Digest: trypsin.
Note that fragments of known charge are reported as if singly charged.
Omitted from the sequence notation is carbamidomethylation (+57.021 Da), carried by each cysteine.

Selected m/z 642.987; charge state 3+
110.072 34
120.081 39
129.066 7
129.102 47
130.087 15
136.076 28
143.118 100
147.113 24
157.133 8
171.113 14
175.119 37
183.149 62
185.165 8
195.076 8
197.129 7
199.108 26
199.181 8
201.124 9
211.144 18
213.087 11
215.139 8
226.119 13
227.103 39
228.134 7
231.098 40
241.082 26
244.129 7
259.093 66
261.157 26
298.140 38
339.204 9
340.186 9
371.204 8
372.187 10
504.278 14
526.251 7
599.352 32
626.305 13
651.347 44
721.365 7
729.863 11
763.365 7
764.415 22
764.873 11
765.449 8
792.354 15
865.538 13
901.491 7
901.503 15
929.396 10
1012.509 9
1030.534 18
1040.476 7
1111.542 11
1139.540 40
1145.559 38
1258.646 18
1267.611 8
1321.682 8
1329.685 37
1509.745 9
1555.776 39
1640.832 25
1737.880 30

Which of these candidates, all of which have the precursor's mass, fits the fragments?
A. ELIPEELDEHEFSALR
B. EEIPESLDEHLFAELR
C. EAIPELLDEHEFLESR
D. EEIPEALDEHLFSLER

Result: D, EEIPEALDEHLFSLER. Matched b and y fragment ions: 1 for A, 5 for B, 3 for C and 11 for D.

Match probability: 99%
Identified fragments: 175.12 [y1+], 504.28 [y4+], 651.35 [y5+], 901.49 [y7+], 1030.53 [y8+], 1145.56 [y9+], 1258.65 [y10+], 1329.69 [y11+], 729.86 [y12++], 1555.78 [y13+], 259.09 [b2+], 244.13 [y4-NH3++], 241.08 [b2-H2O+], 231.10 [a2+], 298.14 [internal-PEA], 340.19 [internal-EIP], 526.25 [internal-PEALD], 110.07 [immonium H], 120.08 [immonium F]